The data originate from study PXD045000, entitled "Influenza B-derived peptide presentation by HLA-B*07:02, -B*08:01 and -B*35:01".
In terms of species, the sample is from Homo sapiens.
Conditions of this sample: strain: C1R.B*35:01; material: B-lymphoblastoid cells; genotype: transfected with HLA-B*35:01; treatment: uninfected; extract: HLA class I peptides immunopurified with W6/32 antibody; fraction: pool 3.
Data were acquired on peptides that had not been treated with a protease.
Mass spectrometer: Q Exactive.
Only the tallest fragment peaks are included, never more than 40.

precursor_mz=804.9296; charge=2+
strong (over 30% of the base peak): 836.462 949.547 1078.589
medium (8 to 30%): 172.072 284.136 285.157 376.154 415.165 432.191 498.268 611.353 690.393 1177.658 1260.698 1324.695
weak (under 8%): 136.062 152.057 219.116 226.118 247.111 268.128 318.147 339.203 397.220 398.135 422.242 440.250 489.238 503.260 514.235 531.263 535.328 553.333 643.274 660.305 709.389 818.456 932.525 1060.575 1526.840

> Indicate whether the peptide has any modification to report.
Yes. Modification(s): oxidation on M4.

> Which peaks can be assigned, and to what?
y2 +HQ 284.136, y3 +I 397.220, y4 +T 498.268, y5 +L 611.353, y7 +PQ 836.462, y8 +L 949.547, y9 +E 1078.589, y10 +V 1177.658, y11 +M(ox) 1324.695, b2 +NG 172.072, b3 +I 285.157, b4 +M(ox) 432.191, b5 +V 531.263, b6 +E 660.305, y7-H2O 818.456, y8-NH3 932.525, y9-H2O 1060.575, y11-CH4SO 1260.698, b3-NH3 268.128, b4-NH3 415.165, b5-NH3 514.235, b6-NH3 643.274, b7-CH4SO 709.389, int M(ox)V-CO 219.116, int PQ 226.118, int M(ox)V 247.111, int GIM(ox) 318.147, int LPQ 339.203, int M(ox)VE 376.154, int PQLT 440.250, int IM(ox)VE 489.238, int PQLTI 553.333, int PQLTIH 690.393

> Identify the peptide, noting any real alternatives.
NGIM(ox)VELPQLTIHQ [very strong, 99%]

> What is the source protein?
Plasma alpha-L-fucosidase (FUCA2, Q9BTY2), residues 439 to 452.

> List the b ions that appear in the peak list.
b2, b3, b4, b5 and b6.

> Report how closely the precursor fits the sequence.
The theoretical value, m/z 804.9243, yields a relative error of +6.5 ppm.